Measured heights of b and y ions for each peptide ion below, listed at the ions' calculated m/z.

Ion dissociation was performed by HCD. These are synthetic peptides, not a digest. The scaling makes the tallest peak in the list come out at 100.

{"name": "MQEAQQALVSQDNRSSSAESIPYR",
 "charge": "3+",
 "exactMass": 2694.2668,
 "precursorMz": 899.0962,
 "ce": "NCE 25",
 "data": [[175.119,2,"y(1)"],[260.106,79,"b(2)"],[389.149,46,"b(3)"],[435.235,10,"y(3)"],[460.186,23,"b(4)"],[588.245,15,"b(5)"],[626.818,3,"y(11)++"],[635.351,7,"y(5)"],[683.839,18,"y(12)++"],[716.303,11,"b(6)"],[741.353,9,"y(13)++"],[764.394,2,"y(6)"],[787.340,14,"b(7)"],[805.382,14,"y(14)++"],[835.431,3,"y(7)"],[848.898,100,"y(15)++"],[887.413,13,"b(16)++"],[898.432,66,"y(16)++"],[900.424,13,"b(8)"],[922.463,3,"y(8)"],[954.974,59,"y(17)++"],[990.493,76,"y(18)++"],[999.493,10,"b(9)"],[1054.522,69,"y(19)++"],[1096.527,2,"y(10)"],[1118.551,52,"y(20)++"],[1154.070,59,"y(21)++"],[1218.591,94,"y(22)++"],[1282.620,7,"y(23)++"]]}

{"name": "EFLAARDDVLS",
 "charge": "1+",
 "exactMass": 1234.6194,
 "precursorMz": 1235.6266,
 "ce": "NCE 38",
 "data": [[277.118,93,"b(2)"],[390.202,50,"b(3)"],[461.239,19,"b(4)"],[532.277,7,"b(5)"],[688.378,14,"b(6)"],[704.357,6,"y(6)"],[775.394,4,"y(7)"],[803.405,20,"b(7)"],[918.432,100,"b(8)"],[1017.500,10,"b(9)"],[1106.584,9,"y(10)"],[1130.584,12,"b(10)"]]}

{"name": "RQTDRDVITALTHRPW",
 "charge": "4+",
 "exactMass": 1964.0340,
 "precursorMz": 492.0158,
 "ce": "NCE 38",
 "data": [[199.108,4,"y(4)+++"],[205.097,61,"y(1)"],[294.164,20,"y(7)+++"],[298.159,30,"y(4)++"],[302.150,23,"y(2)"],[329.175,3,"b(5)++"],[348.682,15,"y(5)++"],[362.528,4,"b(9)+++"],[386.688,73,"b(6)++"],[405.224,5,"y(6)++"],[436.223,53,"b(7)++"],[458.251,29,"y(3)"],[491.267,6,"y(8)++"],[492.765,41,"b(8)++"],[501.242,13,"b(4)"],[543.289,70,"b(9)++"],[555.304,3,"b(14)+++"],[578.807,100,"b(10)++"],[595.310,64,"y(4)"],[635.349,19,"b(11)++"],[657.343,4,"b(5)"],[685.873,4,"b(12)++"],[696.358,70,"y(5)"],[809.442,12,"y(6)"],[880.479,6,"y(7)"],[981.526,5,"y(8)"],[984.522,3,"b(8)"]]}

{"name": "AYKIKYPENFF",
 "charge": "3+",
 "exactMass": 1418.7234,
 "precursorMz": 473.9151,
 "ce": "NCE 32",
 "data": [[166.086,100,"y(1)"],[235.108,11,"b(2)"],[313.155,7,"y(2)"],[363.203,5,"b(3)"],[384.226,2,"b(6)++"],[432.753,2,"b(7)++"],[476.287,15,"b(4)"],[497.274,6,"b(8)++"],[554.295,9,"b(9)++"],[604.382,2,"b(5)"],[627.830,2,"b(10)++"],[767.445,9,"b(6)"],[993.540,5,"b(8)"],[1107.583,3,"b(9)"]]}

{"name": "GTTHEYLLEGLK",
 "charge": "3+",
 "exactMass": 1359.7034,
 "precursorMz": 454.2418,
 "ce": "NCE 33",
 "data": [[147.113,57,"y(1)"],[159.076,22,"b(2)"],[159.113,4,"y(3)++"],[260.197,15,"y(2)"],[280.176,8,"y(5)++"],[317.218,55,"y(3)"],[336.718,2,"y(6)++"],[446.261,73,"y(4)"],[526.226,22,"b(5)"],[559.345,100,"y(5)"],[601.824,20,"y(10)++"],[652.348,5,"y(11)++"],[672.429,17,"y(6)"],[689.289,44,"b(6)"],[802.373,32,"b(7)"],[835.492,16,"y(7)"],[964.535,14,"y(8)"]]}

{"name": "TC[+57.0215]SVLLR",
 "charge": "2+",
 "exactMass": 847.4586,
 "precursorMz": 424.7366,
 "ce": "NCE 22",
 "data": [[175.119,4,"y(1)"],[262.086,36,"b(2)"],[288.203,5,"y(2)"],[349.118,4,"b(3)"],[374.213,15,"y(6)++"],[401.287,13,"y(3)"],[448.186,1,"b(4)"],[500.355,12,"y(4)"],[561.270,1,"b(5)"],[587.388,100,"y(5)"],[674.354,1,"b(6)"],[747.418,8,"y(6)"]]}

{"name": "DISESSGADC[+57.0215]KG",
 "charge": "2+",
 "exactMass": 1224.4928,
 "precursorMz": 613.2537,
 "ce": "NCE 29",
 "data": [[204.134,8,"y(2)"],[229.118,54,"b(2)"],[316.150,18,"b(3)"],[364.165,25,"y(3)"],[391.161,2,"y(8)++"],[445.193,5,"b(4)"],[455.682,1,"y(9)++"],[479.192,13,"y(4)"],[499.198,14,"y(10)++"],[532.225,6,"b(5)"],[550.229,6,"y(5)"],[555.740,1,"y(11)++"],[607.250,27,"y(6)"],[619.257,3,"b(6)"],[676.278,2,"b(7)"],[694.282,30,"y(7)"],[747.316,1,"b(8)"],[781.315,65,"y(8)"],[862.342,1,"b(9)"],[910.357,22,"y(9)"],[997.389,100,"y(10)"],[1022.373,1,"b(10)"]]}

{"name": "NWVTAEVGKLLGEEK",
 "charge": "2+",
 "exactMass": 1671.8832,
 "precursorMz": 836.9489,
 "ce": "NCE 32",
 "data": [[147.113,7,"y(1)"],[276.155,11,"y(2)"],[301.130,100,"b(2)"],[400.198,58,"b(3)"],[405.198,1,"y(3)"],[462.219,22,"y(4)"],[501.246,8,"b(4)"],[551.311,2,"y(10)++"],[572.283,5,"b(5)"],[575.304,16,"y(5)"],[586.830,4,"y(11)++"],[637.354,14,"y(12)++"],[686.888,25,"y(13)++"],[688.388,16,"y(6)"],[701.325,10,"b(6)"],[779.927,8,"y(14)++"],[800.394,2,"b(7)"],[816.483,7,"y(7)"],[873.504,48,"y(8)"],[972.572,29,"y(9)"],[985.510,1,"b(9)"],[1098.594,6,"b(10)"],[1101.615,29,"y(10)"],[1172.652,36,"y(11)"],[1211.678,5,"b(11)"],[1273.700,94,"y(12)"],[1372.768,38,"y(13)"],[1397.742,2,"b(13)"]]}

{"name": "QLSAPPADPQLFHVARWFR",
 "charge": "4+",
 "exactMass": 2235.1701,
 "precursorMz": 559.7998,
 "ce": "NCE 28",
 "data": [[175.119,3,"y(1)"],[242.150,8,"b(2)"],[322.187,2,"y(2)"],[329.182,2,"b(3)"],[400.219,6,"b(4)"],[411.233,3,"y(9)+++"],[486.270,57,"y(7)++"],[486.270,57,"y(11)+++"],[497.272,5,"b(5)"],[524.612,4,"y(12)+++"],[580.642,18,"y(14)+++"],[612.993,100,"y(15)+++"],[616.346,22,"y(9)++"],[665.362,1,"b(7)"],[680.375,14,"y(10)++"],[703.378,9,"y(18)+++"],[728.902,64,"y(11)++"],[780.389,3,"b(8)"],[786.415,11,"y(12)++"],[786.912,11,"b(15)++"],[821.934,8,"y(13)++"],[870.460,18,"y(14)++"],[918.986,4,"y(15)++"]]}

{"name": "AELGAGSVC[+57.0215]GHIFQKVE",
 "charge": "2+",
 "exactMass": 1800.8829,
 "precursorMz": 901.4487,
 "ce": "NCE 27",
 "data": [[201.087,20,"b(2)"],[247.129,2,"y(2)"],[314.171,5,"b(3)"],[371.193,10,"b(4)"],[375.224,27,"y(3)"],[442.230,11,"b(5)"],[499.251,5,"b(6)"],[503.282,15,"y(4)"],[586.283,6,"b(7)"],[650.351,23,"y(5)"],[680.838,7,"y(12)++"],[685.352,5,"b(8)"],[714.340,7,"b(14)++"],[716.356,9,"y(13)++"],[744.867,27,"y(14)++"],[763.435,7,"y(6)"],[778.388,36,"b(15)++"],[801.409,49,"y(15)++"],[827.922,100,"b(16)++"],[845.382,3,"b(9)"],[865.930,3,"y(16)++"],[900.494,5,"y(7)"],[957.515,10,"y(8)"],[1039.463,12,"b(11)"],[1117.546,21,"y(9)"],[1152.547,21,"b(12)"],[1216.614,8,"y(10)"],[1299.615,14,"b(13)"],[1303.646,8,"y(11)"],[1360.668,22,"y(12)"],[1427.674,15,"b(14)"],[1431.705,4,"y(13)"],[1488.726,10,"y(14)"]]}